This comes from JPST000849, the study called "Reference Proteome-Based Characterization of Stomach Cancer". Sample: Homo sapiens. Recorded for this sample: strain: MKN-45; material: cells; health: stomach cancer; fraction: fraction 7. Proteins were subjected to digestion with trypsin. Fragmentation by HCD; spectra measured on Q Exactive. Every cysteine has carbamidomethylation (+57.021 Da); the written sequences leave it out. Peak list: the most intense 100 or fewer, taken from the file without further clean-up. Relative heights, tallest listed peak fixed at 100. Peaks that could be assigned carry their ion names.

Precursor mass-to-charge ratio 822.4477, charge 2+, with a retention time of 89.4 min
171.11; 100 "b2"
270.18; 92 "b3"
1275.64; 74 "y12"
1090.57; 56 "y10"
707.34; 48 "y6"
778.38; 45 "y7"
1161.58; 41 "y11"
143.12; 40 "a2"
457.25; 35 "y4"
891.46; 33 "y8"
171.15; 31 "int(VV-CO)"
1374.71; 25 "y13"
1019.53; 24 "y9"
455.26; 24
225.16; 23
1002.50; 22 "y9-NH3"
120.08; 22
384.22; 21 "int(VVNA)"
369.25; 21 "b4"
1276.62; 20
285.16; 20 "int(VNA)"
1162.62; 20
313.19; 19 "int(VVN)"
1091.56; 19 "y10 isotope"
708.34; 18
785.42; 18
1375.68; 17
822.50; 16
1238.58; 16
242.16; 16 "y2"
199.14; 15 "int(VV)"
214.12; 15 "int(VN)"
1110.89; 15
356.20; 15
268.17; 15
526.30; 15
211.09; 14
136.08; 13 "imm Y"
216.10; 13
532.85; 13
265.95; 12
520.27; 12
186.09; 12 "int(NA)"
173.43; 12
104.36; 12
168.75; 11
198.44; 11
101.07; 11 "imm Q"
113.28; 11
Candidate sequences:
1. AVVVNAAQLASYSQSK(+8): 0.99
Modified residues: a heavy SILAC label on K16; Molecular formula: C65[13C]6H118N18[15N]2O24; Share of listed intensity explained: 69%; Bonds covered: 11 of 15; Organism: Homo sapiens; Neutral mass: 1642.881 Da